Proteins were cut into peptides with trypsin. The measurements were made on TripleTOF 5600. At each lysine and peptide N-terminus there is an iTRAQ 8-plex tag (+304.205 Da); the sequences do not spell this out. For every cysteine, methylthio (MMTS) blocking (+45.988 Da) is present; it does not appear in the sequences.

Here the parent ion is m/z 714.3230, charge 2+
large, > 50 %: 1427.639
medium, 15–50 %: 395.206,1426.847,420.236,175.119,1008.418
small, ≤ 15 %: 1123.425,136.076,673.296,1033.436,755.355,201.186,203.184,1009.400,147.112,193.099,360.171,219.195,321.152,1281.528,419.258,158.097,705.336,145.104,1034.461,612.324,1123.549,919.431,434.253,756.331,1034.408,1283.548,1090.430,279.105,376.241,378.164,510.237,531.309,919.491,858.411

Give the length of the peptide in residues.
The peptide has 9 residues.

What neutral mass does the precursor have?
Using (m/z − 1.00728) × 2, the mass is 1426.631 Da.

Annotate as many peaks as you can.
  175.12 y(1) +R
  395.21 y(3) +GY
  510.24 y(4) +D
  673.30 y(5) +Y
  1008.42 y(8) +GYD
  420.24 b(1) +D
  755.36 b(4) +GYD
  1033.44 b(6) +YD
  321.15 y(2)-NH3
  612.32 a(3)
  1427.64 parent
  136.08 imm(Y)

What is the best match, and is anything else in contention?
1. DGYDYDGYR - 99%